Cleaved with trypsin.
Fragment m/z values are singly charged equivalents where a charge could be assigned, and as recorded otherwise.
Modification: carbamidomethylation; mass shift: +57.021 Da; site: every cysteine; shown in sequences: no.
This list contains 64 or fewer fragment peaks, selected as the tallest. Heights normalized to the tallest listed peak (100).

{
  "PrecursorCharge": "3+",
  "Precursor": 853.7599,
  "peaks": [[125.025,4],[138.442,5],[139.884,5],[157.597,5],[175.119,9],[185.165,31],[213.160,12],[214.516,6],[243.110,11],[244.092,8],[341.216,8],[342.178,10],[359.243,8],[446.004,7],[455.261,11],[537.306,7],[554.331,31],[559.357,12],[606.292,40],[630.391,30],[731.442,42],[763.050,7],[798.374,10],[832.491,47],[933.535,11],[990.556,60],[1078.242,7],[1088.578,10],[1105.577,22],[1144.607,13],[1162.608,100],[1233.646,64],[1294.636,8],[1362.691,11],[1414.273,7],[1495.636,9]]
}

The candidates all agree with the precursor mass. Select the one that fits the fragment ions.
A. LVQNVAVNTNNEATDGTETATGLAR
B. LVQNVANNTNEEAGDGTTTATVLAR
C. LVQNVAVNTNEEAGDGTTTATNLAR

Answer: B
Per candidate, the matched b and y ions number 6 for A, 16 for B and 6 for C.

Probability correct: 0.99
Fragment ions: 175.119 -> y1; 359.243 -> y3; 559.357 -> y5; 630.391 -> y6; 731.442 -> y7; 832.491 -> y8; 933.535 -> y9; 990.556 -> y10; 1105.577 -> y11; 1162.608 -> y12; 1233.646 -> y13; 1362.691 -> y14; 213.160 -> b2; 341.216 -> b3; 455.261 -> b4; 554.331 -> b5; 1144.607 -> y12-H2O; 537.306 -> b5-NH3; 185.165 -> a2; 243.110 -> internal QN; 244.092 -> internal NE; 342.178 -> internal VQN